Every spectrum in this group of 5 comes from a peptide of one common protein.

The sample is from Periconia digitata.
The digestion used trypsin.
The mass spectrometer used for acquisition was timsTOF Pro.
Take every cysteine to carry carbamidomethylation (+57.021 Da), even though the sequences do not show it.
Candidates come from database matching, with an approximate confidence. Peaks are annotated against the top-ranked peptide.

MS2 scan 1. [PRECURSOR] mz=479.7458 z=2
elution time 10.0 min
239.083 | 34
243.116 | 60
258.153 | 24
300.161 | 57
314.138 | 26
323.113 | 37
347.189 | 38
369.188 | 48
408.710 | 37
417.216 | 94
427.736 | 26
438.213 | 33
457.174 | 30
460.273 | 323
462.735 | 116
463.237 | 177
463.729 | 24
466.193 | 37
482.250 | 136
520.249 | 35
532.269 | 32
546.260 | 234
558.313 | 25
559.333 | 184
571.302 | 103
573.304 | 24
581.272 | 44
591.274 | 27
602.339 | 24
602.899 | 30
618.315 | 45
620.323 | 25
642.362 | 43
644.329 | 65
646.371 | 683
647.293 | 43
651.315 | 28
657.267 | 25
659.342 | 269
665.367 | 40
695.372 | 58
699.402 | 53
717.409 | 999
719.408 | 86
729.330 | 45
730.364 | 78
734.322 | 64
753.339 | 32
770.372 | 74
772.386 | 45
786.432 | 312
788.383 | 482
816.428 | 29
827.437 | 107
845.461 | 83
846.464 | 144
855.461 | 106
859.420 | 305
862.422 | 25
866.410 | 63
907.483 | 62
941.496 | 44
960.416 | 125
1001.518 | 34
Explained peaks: 788.38 = y7; 859.42 = y8; 659.34 = y6; 546.26 = y5; 417.22 = y4; 770.37 = y7-H2O
Peptide call: VAELEGANR
P(correct): 0.99

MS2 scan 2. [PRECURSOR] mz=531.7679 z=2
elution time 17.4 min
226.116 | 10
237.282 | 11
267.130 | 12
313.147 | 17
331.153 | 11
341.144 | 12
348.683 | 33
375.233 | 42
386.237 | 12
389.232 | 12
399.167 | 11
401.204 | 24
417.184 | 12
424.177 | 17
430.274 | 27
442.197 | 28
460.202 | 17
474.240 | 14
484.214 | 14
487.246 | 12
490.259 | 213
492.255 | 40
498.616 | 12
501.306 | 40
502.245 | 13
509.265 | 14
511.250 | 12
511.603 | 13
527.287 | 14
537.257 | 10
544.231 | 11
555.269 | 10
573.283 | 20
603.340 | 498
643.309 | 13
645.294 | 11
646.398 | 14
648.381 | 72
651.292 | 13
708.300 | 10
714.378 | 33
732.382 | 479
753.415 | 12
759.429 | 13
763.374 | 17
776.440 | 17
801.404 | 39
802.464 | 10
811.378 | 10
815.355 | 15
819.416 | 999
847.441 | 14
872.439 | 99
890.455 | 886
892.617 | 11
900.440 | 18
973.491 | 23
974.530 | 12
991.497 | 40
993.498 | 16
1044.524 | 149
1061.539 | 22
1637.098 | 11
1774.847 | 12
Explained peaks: 819.42 = y7; 890.46 = y8; 603.34 = y5; 732.38 = y6; 490.26 = y4; 872.44 = y8-H2O; 375.23 = y3; 991.50 = y9; 801.40 = y7-H2O; 714.38 = y6-H2O; 442.20 = b5-H2O; 401.20 = y7-H2O++; 973.49 = y9-H2O; 573.28 = b6; 460.20 = b5; 313.15 = b4-H2O; 487.25 = y9-H2O++; 331.15 = b4; 226.12 = b3-H2O; 555.27 = b6-H2O
Peptide call: ATASELDSLR
P(correct): 0.99

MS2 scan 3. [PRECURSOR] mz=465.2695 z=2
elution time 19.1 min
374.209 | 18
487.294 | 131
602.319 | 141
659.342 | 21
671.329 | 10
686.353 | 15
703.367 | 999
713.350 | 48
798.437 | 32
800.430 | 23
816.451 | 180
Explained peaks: 703.37 = y6; 816.45 = y7; 602.32 = y5; 487.29 = y4; 798.44 = y7-H2O; 374.21 = y3
Peptide call: LITDLQAR
P(correct): 0.99

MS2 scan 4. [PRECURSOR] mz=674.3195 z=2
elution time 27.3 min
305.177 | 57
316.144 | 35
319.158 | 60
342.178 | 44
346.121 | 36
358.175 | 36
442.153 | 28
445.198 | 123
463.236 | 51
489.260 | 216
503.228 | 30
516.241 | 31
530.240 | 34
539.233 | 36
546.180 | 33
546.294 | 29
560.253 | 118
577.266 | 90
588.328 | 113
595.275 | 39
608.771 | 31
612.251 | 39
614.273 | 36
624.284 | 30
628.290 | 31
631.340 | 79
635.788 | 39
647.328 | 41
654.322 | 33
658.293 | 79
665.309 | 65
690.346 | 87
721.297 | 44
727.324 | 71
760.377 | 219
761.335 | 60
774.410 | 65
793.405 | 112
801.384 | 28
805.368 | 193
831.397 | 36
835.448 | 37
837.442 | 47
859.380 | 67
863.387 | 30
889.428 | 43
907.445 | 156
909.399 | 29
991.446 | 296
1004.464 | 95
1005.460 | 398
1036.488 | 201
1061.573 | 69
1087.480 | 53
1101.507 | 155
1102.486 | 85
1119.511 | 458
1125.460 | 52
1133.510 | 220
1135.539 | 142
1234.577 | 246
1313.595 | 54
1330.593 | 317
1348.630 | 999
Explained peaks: 1234.58 = y11; 1133.51 = y10; 489.26 = y5; 588.33 = y6; 1004.46 = y9; 859.38 = b7; 665.31 = p-H2O++; 774.41 = y7; 319.16 = y3; 889.43 = y8; 608.77 = y11-H2O++
Peptide call: LTEDDWVAVDGK
P(correct): 0.99

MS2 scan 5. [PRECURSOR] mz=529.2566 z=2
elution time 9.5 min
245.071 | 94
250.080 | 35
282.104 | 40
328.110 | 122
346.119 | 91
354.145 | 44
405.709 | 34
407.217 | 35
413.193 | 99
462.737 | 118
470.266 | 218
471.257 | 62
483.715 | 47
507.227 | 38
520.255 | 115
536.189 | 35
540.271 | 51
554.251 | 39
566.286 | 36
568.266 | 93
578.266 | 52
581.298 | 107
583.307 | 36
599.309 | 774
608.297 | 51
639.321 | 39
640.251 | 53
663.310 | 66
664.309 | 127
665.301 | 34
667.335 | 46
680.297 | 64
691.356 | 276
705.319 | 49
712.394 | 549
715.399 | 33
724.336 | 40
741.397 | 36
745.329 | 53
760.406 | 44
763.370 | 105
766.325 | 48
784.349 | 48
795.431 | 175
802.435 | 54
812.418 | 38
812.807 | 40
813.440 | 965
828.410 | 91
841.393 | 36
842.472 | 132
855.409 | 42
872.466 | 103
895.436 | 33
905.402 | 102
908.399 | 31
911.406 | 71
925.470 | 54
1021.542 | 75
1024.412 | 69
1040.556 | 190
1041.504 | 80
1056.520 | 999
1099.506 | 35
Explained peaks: 813.44 = y7; 599.31 = y5; 712.39 = y6; 470.27 = y4; 795.43 = y7-H2O; 328.11 = b3-H2O; 462.74 = y8-H2O++; 520.26 = p-H2O++; 581.30 = y5-H2O; 245.07 = b2; 346.12 = b3; 911.41 = b8; 925.47 = y8-NH3; 407.22 = y7++
Peptide call: DETIESHVK
P(correct): 0.99

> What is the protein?
Uncharacterized protein (PDIGIT_LOCUS4824, A0A9W4XNP3).